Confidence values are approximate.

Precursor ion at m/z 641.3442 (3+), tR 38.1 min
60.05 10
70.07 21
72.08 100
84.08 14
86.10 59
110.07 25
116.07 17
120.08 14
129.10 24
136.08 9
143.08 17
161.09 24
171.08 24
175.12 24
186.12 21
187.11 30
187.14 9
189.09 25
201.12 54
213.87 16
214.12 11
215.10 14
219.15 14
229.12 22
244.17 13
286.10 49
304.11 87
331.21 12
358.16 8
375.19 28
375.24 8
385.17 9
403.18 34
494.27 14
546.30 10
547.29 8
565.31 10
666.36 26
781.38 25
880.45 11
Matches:
* DLEEGKNVVIAAHGNSLR - 90%
Mods: none; Chemical formula: C81H136N26O28; Theoretical neutral mass: 1921.0017 Da; Precursor error: +4.7 ppm; Intensity explained: 37%; Cleavages seen: 5 of 17; Neutral mass: 1921.011 Da; Order not fixed by the main ion series: D1-L2, E4-H13, G14-N15, S16-L17
What each peak is:
y1	175.12
y3	375.24
y5	546.30
y16^3+	565.31
b2	229.12
b3	358.16
b7-NH3^2+	385.17
a2	201.12
imm. S	60.05
imm. V	72.08
imm. K-NH3	84.08
imm. L/I	86.10
imm. H	110.07

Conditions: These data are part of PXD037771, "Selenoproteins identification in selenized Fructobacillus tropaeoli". The sample was taken from Fructobacillus tropaeoli. Sample details: strain: CRL 2034; material: cell-free extract; medium: MRSf; time: 24 h growth; extract: size-exclusion chromatography selenium peak fraction, trypsin digest. The digestion used trypsin. The mass spectrometer used was Q Exactive HF, with HCD as the fragmentation method.